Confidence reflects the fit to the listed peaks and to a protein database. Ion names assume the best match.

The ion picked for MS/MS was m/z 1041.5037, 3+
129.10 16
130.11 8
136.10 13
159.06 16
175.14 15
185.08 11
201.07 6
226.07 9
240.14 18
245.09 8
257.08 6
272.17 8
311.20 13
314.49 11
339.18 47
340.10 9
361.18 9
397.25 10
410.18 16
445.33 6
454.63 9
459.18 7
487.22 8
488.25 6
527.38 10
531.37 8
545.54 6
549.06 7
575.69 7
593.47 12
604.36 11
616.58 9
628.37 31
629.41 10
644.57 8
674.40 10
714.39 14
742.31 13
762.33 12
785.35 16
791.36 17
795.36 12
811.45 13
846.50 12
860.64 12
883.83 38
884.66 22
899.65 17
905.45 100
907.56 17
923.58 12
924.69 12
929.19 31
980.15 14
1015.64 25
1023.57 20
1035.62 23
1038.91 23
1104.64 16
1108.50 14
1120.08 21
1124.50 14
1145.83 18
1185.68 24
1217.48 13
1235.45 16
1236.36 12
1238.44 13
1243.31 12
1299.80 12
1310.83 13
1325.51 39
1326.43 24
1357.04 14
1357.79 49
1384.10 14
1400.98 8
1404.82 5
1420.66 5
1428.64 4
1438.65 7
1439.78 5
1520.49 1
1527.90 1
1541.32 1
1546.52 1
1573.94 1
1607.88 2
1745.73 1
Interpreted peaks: y1 (175.14) | y2 (272.17) | y4 (487.22) | y5 (616.58) | y7 (907.56) | y7(2+) (454.63) | y9 (1185.68) | y9(2+) (593.47) | y13(2+) (791.36) | y19(2+) (1120.08) | y21(2+) (1235.45) | y23(2+) (1357.04) | y23(3+) (905.45) | y24(3+) (929.19) | b2 (240.14) | b3 (339.18) | b4 (410.18) | b13 (1428.64) | b20(2+) (1108.50) | a3 (311.20) | b12 or y22-18(2+) (1299.80) | parent-18(3+) (1035.62) | Y immonium (136.10)
Proposed sequence: [-17.0265]-QQVAPM[+15.9949]DDETGKELVLALYDYQEKSPR
Estimated confidence: 99%
Modified residues: cyclisation to pyroglutamate on the N-terminus and oxidation on M6; Chemical formula: C136H212N34O48S; Explained intensity: 36%; Bonds covered: 13 of 26; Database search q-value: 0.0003; Protein: Spectrin alpha chain, non-erythrocytic 1 (Sptan1, P16546); Protein positions: 958-984; Taxon: Mus musculus; Order taken from the database: Q1-Q2, P5-M6, E9-E13, V15-L18, Y19-D20, Y21-Q22, K24-S25

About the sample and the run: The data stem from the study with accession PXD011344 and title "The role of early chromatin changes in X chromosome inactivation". The sample was prepared from Mus musculus. Recorded for this sample: strain: TX1072 female embryonic stem cell line or derived clone; material: embryonic stem cell nuclear extract; extract: anti-FLAG immunoprecipitation, on-bead digest. For digestion, trypsin was used. Fragment spectra were generated by HCD and measured on Orbitrap Fusion. Low-resolution MS/MS; allow 0.5 m/z on fragment masses.